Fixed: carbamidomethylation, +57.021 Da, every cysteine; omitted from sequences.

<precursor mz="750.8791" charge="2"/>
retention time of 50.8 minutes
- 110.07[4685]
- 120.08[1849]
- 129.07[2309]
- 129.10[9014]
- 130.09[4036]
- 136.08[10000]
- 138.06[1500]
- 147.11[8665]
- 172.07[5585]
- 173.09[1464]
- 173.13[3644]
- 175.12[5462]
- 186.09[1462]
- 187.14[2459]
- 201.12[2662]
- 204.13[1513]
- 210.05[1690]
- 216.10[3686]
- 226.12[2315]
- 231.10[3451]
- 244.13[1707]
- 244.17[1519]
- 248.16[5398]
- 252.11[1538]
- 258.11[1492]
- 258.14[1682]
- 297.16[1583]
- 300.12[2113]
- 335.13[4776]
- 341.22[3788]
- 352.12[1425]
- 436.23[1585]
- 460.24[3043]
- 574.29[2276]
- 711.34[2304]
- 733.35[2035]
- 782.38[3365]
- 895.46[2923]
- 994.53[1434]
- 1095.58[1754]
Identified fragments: y1 +K = 147.11, y2 +T = 248.16, y4 +PD = 460.24, y5 +N = 574.29, y6 +H = 711.34, y7 +A = 782.38, y8 +I = 895.46, y9 +V = 994.53, y10 +T = 1095.58, b2 +GN = 172.07, b3 +Y = 335.13, y1-H2O = 129.10, y1-NH3 = 130.09, int(AT) = 173.09, int(TV-CO) = 173.13, int(TV) = 201.12, int(HN) = 252.11, int(IAHN) = 436.23, immonium H = 110.07, immonium Y = 136.08
Likeliest peptide: GNYATVIAHNPDTK (confidence 99%)
Bonds covered: 11 of 13
Protein match: Large ribosomal subunit protein uL2 (rpl-8, Q9XVF7)
Residues: 131-144
Measured neutral mass: 1499.744 Da
Specificity: one end was not made by the enzyme
Stretches of unproven order: G1-N2, P11-D12

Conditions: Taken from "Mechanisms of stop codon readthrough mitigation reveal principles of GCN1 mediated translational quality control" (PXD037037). Species listed for the study: Caenorhabditis elegans and Homo sapiens. The digesting enzyme was trypsin. Instrument: Q Exactive HF; fragmentation: HCD.